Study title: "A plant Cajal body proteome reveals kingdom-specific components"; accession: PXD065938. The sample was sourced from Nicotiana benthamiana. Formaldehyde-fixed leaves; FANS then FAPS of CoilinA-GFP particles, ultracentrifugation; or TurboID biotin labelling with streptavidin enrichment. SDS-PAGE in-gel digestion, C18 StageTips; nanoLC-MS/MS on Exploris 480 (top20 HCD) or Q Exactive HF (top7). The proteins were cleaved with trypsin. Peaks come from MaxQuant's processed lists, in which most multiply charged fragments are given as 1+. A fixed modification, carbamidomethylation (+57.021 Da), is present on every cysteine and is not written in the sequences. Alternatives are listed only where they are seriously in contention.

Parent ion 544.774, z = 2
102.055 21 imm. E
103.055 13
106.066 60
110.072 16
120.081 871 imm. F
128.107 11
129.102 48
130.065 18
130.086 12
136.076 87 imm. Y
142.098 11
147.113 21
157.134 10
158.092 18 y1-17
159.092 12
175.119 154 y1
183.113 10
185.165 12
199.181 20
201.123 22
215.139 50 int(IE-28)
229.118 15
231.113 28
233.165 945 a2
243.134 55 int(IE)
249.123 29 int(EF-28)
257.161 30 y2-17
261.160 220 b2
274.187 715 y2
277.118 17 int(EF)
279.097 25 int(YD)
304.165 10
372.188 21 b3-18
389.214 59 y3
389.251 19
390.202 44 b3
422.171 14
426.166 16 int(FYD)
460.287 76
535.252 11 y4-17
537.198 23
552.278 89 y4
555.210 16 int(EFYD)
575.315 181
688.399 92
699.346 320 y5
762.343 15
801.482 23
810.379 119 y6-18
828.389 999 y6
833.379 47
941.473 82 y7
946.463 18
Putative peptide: FIEFYDVR, 0.99
PTMs: none
Chemical formula: C53H73N11O14
Calculated mass: 1087.5338 Da
Explained intensity: 85%
Backbone bonds with an ion: 7 of 7
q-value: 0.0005
Neutral mass: 1087.533 Da